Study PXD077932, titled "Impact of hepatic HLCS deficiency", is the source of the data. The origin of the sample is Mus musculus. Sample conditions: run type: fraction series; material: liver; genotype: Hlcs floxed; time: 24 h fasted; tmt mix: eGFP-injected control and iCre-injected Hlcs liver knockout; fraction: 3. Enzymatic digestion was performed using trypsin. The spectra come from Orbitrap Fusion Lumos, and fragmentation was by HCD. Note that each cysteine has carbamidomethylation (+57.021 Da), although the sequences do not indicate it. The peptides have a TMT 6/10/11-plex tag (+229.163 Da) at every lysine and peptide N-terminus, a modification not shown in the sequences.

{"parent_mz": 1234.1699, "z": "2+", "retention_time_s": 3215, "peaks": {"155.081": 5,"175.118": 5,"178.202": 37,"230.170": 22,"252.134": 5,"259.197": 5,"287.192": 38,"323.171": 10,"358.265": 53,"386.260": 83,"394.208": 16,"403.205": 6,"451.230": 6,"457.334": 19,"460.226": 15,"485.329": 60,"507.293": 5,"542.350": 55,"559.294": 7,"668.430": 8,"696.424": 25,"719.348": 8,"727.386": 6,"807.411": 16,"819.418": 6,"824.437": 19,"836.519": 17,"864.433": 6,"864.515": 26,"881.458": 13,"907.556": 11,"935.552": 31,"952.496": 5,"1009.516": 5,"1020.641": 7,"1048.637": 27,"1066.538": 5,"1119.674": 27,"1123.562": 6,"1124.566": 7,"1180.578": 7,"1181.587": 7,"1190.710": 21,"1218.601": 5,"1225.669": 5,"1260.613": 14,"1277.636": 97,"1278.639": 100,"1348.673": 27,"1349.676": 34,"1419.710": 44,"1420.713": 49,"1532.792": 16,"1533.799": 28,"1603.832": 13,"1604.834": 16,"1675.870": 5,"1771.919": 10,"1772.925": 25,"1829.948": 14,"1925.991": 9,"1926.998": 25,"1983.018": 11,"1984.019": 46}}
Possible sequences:
#1 GVVGPGPAAIAAPGGGGAGPPAVGGGGGR: confident, 99%
Modifications: only the fixed ones
Molecular formula: C104[13C]4H176N33[15N]O32
Calculated monoisotopic mass: 2466.3294 Da
Intensity explained: 87%
Bonds covered: 22 of 28
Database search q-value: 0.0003
Protein: Oxysterol-binding protein 1 (Osbp, Q3B7Z2)
Protein positions: 8-36
Taxon: Mus musculus
Observed mass: 2466.325 Da
Order not shown by the fragments: P5-G6, P7-A8, P21-A22
Fragment annotation:
m/z 175.118: y1
m/z 403.205: y5
m/z 460.226: y6
m/z 559.294: y7
m/z 727.386: y9
m/z 824.437: y10
m/z 881.458: y11
m/z 952.496: y12
m/z 1009.516: y13
m/z 1066.538: y14
m/z 1123.562: y15
m/z 1180.578: y16
m/z 1277.636: y17
m/z 1348.673: y18
m/z 1419.710: y19
m/z 1532.792: y20
m/z 1603.832: y21
m/z 1771.919: y23
m/z 1925.991: y25
m/z 1983.018: y26
m/z 287.192: b1
m/z 386.260: b2
m/z 485.329: b3
m/z 542.350: b4
m/z 696.424: b6
m/z 864.515: b8
m/z 935.552: b9
m/z 1048.637: b10
m/z 1119.674: b11
m/z 1190.710: b12
m/z 807.411: y10-17
m/z 864.433: y11-17
m/z 1260.613: y17-17
m/z 259.197: a1
m/z 358.265: a2
m/z 457.334: a3
m/z 668.430: a6
m/z 836.519: a8
m/z 907.556: a9
m/z 1020.641: a10
m/z 1225.669: precursor-17(2+)
m/z 155.081: int(GP)
m/z 252.134: int(PGP)
m/z 323.171: int(PGPA)
m/z 394.208: int(PGPAA)
m/z 507.293: int(PGPAAI)
m/z 230.170: whole tag
m/z 1124.566: y15 isotope
m/z 1181.587: y16 isotope
m/z 1278.639: y17 isotope
m/z 1349.676: y18 isotope
m/z 1420.713: y19 isotope
m/z 1533.799: y20 isotope
m/z 1604.834: y21 isotope